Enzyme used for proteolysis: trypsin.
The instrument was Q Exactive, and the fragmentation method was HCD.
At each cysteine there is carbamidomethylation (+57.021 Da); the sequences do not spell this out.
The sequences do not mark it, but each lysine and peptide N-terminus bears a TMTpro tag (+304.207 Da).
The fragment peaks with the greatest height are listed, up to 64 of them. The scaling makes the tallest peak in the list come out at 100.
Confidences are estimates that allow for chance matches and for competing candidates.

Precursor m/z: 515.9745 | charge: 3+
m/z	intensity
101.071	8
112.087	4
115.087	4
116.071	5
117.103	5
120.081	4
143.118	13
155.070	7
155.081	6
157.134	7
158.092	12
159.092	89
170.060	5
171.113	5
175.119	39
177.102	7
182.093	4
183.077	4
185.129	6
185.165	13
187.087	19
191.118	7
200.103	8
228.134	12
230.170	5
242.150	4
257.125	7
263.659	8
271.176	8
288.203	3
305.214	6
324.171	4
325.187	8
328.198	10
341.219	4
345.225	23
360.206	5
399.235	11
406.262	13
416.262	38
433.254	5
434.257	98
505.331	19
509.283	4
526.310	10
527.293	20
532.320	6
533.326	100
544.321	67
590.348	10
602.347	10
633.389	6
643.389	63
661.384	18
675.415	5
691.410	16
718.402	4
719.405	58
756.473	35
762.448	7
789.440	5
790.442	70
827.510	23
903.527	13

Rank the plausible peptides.
1. EVWALVQAGIR (99%)

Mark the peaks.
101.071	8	imm. Q
112.087	4	imm. R-NH3
115.087	4	unassigned
116.071	5	unassigned
117.103	5	unassigned
120.081	4	unassigned
143.118	13	int GI-CO
155.070	7	unassigned
155.081	6	unassigned
157.134	7	int AL-CO
158.092	12	y1-NH3
159.092	89	imm. W
170.060	5	unassigned
171.113	5	int GI
175.119	39	y1
177.102	7	unassigned
182.093	4	unassigned
183.077	4	unassigned
185.129	6	int AL
185.165	13	unassigned
187.087	19	unassigned
191.118	7	unassigned
200.103	8	int QA
228.134	12	int VQ
230.170	5	unassigned
242.150	4	int AGI
257.125	7	int QAG
263.659	8	unassigned
271.176	8	y2-NH3
288.203	3	y2
305.214	6	tag ion
324.171	4	unassigned
325.187	8	unassigned
328.198	10	y3-NH3
341.219	4	int LVQ
345.225	23	y3
360.206	5	unassigned
399.235	11	y4-NH3
406.262	13	a1
416.262	38	y4
433.254	5	unassigned
434.257	98	b1
505.331	19	a2
509.283	4	unassigned
526.310	10	unassigned
527.293	20	y5-NH3
532.320	6	unassigned
533.326	100	b2
544.321	67	y5
590.348	10	unassigned
602.347	10	unassigned
633.389	6	unassigned
643.389	63	y6
661.384	18	unassigned
675.415	5	unassigned
691.410	16	a3
718.402	4	unassigned
719.405	58	b3
756.473	35	y7
762.448	7	a4
789.440	5	unassigned
790.442	70	b4
827.510	23	y8
903.527	13	b5

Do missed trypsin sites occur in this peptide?
No missed cleavages.

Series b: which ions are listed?
b1, b2, b3, b4 and b5.

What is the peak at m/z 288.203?
The peak at m/z 288.203 is assigned to y2, which represents the last 2 residues (IR), charge 1+.